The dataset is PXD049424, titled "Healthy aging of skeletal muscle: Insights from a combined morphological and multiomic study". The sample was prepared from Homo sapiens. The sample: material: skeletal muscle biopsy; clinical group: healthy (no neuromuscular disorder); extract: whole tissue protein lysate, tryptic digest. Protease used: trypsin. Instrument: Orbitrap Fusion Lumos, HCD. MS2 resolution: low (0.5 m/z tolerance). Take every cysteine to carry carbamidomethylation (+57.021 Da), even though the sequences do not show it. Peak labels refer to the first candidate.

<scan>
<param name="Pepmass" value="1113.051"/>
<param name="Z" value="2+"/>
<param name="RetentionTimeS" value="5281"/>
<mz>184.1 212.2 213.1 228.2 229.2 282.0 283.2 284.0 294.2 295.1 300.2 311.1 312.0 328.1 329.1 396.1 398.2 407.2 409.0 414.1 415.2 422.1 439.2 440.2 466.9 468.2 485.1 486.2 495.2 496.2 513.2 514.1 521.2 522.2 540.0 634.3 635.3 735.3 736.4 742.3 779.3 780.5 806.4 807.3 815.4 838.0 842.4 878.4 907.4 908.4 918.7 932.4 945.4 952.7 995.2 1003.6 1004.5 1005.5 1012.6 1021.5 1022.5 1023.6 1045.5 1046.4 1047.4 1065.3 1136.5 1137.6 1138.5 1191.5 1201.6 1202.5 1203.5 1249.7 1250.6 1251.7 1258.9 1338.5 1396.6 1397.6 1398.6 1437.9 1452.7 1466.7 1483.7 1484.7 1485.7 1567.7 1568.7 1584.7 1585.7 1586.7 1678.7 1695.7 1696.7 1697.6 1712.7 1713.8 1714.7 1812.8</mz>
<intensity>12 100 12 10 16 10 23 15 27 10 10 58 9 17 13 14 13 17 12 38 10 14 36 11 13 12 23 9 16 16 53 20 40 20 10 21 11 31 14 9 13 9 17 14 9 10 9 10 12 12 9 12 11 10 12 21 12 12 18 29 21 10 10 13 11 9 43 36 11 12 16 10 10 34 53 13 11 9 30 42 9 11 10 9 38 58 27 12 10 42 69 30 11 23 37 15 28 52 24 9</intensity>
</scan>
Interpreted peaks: 282.0 (b3-H2O); 294.2 (y2); 300.2 (b3); 396.1 (b4-H2O); 407.2 (y3); 414.1 (b4); 415.2 (b4 isotope); 485.1 (a5); 495.2 (b5-H2O); 496.2 (b5-NH3); 513.2 (b5); 514.1 (b5 isotope); 521.2 (y4); 634.3 (y5); 635.3 (y5 isotope); 735.3 (y6); 736.4 (y6 isotope); 742.3 (b7); 806.4 (y7); 907.4 (y8); 1021.5 (y9); 1022.5 (y9 isotope); 1136.5 (y10); 1137.6 (y10 isotope); 1249.7 (y11); 1396.6 (y12); 1466.7 (y13-NH3); 1483.7 (y13); 1567.7 (y14-NH3); 1568.7 (y14-NH3 isotope); 1584.7 (y14); 1695.7 (y15-NH3); 1712.7 (y15)
Possible peptides: {"DSPNVQTSFLDNTATLNIFK": "90%"}
Modifications: none
Protein match: Titin (TTN, Q8WZ42)
Residues: 9026-9045
Organism: Homo sapiens